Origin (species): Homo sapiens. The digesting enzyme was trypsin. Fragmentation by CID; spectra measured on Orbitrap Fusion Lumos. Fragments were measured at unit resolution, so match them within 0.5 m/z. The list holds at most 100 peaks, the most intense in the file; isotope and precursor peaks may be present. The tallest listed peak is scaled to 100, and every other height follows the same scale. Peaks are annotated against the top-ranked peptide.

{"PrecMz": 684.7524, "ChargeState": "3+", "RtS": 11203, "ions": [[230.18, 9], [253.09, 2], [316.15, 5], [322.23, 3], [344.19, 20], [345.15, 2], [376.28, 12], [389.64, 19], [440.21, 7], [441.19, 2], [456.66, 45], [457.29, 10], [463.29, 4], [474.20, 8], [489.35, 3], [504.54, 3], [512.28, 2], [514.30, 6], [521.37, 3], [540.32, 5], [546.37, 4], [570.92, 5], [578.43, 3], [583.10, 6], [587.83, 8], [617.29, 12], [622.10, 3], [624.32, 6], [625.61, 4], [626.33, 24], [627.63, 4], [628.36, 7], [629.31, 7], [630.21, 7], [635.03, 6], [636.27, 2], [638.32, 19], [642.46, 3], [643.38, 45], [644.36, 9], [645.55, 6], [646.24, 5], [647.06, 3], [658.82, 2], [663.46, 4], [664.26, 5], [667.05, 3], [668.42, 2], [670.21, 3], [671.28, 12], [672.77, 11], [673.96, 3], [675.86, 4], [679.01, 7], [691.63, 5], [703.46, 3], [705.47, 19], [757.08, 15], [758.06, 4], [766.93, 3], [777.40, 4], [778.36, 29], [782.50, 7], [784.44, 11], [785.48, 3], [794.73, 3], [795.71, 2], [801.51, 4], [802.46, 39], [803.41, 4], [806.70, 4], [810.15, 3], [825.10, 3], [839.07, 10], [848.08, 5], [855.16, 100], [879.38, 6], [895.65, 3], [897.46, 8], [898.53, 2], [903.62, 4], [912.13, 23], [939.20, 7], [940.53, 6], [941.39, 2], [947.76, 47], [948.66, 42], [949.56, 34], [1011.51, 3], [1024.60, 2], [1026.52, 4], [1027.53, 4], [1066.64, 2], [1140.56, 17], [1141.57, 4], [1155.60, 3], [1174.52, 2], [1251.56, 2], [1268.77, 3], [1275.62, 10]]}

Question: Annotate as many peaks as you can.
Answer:
y1: 376.28
y2: 489.35
y3: 546.37
y4: 643.38
y6^2: 456.66
y7^2: 521.37
y8: 1155.60
y8^2: 578.43
y9: 1268.77
y11^2: 757.08
y13^2: 855.16
b1: 344.19
b3: 540.32
b4: 671.28
b5: 784.44
b6: 897.46
b7: 1011.51
b8: 1140.56
b10^2: 705.47
b13^2: 839.07
a1: 316.15
y4 M+1: 644.36
b5 M+1: 785.48
b6 M+1: 898.53
b8 M+1: 1141.57

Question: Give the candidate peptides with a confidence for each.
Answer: [TMT6plex]-NPVMILNELRPGLK[TMT6plex] [0.99]

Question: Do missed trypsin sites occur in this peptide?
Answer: Missed cleavages: none.

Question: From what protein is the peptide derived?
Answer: Double-stranded RNA-specific editase 1 (ADARB1, P78563), residues 235 to 248.

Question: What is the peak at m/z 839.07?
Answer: What appears at m/z 839.07 is b13^2, namely the first 13 residues (NPVMILNELRPGL), charge 2+.

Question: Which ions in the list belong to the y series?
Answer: y1, y2, y3, y4, y6, y7, y8, y9, y11 and y13.